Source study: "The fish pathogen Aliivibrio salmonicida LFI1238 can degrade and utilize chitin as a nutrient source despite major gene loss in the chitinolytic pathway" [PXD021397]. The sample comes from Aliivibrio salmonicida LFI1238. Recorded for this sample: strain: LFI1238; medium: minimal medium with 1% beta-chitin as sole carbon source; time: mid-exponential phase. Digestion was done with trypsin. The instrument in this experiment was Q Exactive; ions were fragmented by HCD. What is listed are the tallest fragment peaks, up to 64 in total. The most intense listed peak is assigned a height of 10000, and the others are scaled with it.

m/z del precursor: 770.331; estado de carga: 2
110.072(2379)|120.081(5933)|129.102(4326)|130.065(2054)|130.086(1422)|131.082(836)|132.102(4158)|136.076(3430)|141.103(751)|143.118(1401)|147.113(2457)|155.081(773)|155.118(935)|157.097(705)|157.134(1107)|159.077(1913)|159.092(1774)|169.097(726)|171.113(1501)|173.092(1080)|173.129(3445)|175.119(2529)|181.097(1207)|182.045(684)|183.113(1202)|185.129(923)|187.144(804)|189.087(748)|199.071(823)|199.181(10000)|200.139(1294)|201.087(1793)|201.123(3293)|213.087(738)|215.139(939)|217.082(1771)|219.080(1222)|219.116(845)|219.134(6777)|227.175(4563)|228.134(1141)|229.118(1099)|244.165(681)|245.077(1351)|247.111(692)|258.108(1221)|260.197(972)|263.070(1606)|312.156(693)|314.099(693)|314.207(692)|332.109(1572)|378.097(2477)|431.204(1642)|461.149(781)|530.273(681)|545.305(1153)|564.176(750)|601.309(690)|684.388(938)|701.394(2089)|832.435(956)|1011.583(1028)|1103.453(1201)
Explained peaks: 132.102 y(1) +L, 219.134 y(2) +S, 227.175 b(2) +LL, 314.207 b(3) +S, 1103.453 b(9), 201.123 y(2)-H2O, 199.181 a(2), 314.099 int. SED-H2O, 332.109 int. SED, 378.097 int. DDM(+15.99), 461.149 int. SEDE, 564.176 int. WDDM(+15.99), 159.092 imm. W
Peptide call: LLSEDEWDDM(+15.99)ASL, 0.90
Mods: oxidation on M10
Monoisotopic mass: 1538.6447 Da
Share of listed intensity explained: 35%
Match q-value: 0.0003
Organism: Aliivibrio salmonicida
Precursor neutral mass: 1538.647 Da
Residues whose order the peaks leave open: E4-D9, M10-A11